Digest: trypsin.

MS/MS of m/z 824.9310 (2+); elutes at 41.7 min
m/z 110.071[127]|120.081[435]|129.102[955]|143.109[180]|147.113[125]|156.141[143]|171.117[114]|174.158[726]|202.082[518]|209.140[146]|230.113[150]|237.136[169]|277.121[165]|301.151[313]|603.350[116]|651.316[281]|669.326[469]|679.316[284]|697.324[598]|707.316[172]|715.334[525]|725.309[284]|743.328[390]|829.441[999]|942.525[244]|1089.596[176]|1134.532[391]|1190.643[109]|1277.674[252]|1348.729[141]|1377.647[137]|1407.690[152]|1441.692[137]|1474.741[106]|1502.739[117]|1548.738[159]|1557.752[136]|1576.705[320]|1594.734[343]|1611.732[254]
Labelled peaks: 120.08 (F immonium), 129.10 (y1-18), 147.11 (y1), 202.08 (b2), 301.15 (b3), 603.35 (y6), 829.44 (y8), 942.53 (y9), 1089.60 (y10), 1190.64 (y11), 1277.67 (y12), 1502.74 (b15)
Best match: SNVASTFIPESALNAK
Probability correct: 99%
Could also be: none found
PTMs: none
Mass error: +0.4 ppm
Share of listed intensity explained: 38%
Bonds covered: 9 of 15
Precursor neutral mass: 1647.847 Da
Order not fixed by the main ion series: S1-N2, P9-E10, S11-A15